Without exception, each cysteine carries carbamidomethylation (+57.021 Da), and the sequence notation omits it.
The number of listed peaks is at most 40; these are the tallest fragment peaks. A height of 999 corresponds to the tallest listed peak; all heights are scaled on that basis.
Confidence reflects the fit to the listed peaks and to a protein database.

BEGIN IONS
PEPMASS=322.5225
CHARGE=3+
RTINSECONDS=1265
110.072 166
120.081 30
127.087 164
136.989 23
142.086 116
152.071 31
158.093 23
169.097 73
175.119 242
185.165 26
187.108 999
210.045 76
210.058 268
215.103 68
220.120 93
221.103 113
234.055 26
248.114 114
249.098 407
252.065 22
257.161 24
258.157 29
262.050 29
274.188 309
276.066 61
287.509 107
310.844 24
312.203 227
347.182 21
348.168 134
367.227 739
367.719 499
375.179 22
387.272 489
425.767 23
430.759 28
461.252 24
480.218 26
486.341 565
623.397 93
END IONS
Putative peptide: DVQHVIVR
Estimated confidence: 99%
Modified residues: none
Error: +0.3 ppm
Measured neutral mass: 964.546 Da
Matched peaks: y1 = 175.12 | y2 = 274.19 | y3 = 387.27 | y4 = 486.34 | y5 = 623.40 | y5^2 = 312.20 | y7^2 = 425.77 | b2 = 215.10 | b4 = 480.22 | y1-NH3 = 158.09 | y2-NH3 = 257.16 | y6-NH3^2 = 367.72 | a2 = 187.11 | imm. H = 110.07

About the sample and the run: Species: Homo sapiens. Conditions of this sample: strain: U2OS; material: cells; method: Q Exactive HF; fraction: F2. enzyme=trypsin. Fragmentation method: HCD.